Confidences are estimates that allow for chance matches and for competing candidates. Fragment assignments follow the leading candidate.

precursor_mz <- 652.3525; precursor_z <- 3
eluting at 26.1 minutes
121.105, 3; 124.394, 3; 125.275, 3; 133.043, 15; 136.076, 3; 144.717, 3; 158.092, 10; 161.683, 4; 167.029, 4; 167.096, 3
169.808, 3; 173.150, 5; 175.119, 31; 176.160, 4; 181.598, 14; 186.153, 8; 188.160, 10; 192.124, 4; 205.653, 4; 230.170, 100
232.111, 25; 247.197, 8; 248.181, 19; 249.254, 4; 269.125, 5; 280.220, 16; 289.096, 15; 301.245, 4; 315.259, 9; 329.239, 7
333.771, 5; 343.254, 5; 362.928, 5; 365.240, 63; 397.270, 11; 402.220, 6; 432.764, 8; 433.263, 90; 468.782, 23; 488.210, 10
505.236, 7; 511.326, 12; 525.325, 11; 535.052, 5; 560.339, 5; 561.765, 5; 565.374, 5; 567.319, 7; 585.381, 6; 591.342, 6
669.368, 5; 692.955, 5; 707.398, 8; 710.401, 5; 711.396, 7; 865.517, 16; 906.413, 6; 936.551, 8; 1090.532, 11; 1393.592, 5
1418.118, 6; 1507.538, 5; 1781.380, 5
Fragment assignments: 230.170: cleaved tag, 433.263: b3^2, 175.119: y1, 468.782: b4^2, 865.517: b3, 133.043: imm(C(cam)), 1090.532: y9, 525.325: b5^2, 158.092: y1-17, 488.210: y4-17, 936.551: b4, 505.236: y4, 906.413: y7, 669.368: b7^2, 136.076: imm(Y)
Possible sequences:
* [+229.1629]-K[+229.1629]YDAIC[+57.0215]QINSER | 0.99
Modified residues: a TMT 6/10/11-plex tag on the N-terminus, a TMT 6/10/11-plex tag on K1 and carbamidomethylation on C6 | Formula: C78[13C]8H141N21[15N]2O26S | Theoretical neutral mass: 1954.0348 Da | Share of listed intensity explained: 47%

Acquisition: Taxon: Rattus norvegicus. The sample: material: whole brain. Digestion of the proteins employed trypsin. Fragmentation by HCD; spectra measured on Orbitrap Fusion.